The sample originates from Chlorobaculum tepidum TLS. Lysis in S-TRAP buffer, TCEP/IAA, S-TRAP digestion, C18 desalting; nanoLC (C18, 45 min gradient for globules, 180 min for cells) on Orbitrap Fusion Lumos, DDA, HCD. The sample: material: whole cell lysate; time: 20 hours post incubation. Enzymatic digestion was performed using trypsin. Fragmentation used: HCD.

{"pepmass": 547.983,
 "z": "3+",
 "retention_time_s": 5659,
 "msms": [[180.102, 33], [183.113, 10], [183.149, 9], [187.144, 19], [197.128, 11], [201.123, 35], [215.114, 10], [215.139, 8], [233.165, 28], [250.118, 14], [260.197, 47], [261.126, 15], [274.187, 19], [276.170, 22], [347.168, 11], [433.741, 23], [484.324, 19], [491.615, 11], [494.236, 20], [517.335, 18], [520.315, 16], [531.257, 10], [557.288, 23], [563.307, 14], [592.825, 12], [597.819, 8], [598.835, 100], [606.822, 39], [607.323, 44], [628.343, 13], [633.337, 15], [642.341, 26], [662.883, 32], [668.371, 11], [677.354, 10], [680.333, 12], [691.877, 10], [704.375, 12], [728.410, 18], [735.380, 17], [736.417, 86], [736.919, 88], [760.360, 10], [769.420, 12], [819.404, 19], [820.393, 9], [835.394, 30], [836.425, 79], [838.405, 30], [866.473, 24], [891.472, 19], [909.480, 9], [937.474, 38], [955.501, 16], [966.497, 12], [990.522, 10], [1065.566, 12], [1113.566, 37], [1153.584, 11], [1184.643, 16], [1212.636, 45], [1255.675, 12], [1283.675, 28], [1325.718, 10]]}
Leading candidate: AVFKPRPDVDSAVIK 99%
Modified residues: none | Chemical formula: C75H124N20O21 | Share of listed intensity explained: 40%
Peak annotations: y11^2 598.835, y13^2 isotope 736.919, y13^2 736.417, y2 260.197, b11 1212.636, b11^2 606.822, y12^2 662.883, b12 1283.675, b12^2 642.341, y5 517.335, a11 1184.643, b12-18^2 633.337, b10^2 563.307, internal-PRPDVD 680.333, a12 1255.675, b13^2 691.877, b11-18^2 597.819
Looks chimeric with: LM[+15.9949]TQLFGDR [z=2] - b2 261.126, y3 347.168, y4 494.236, y5 607.323, y6 735.380, y7 836.425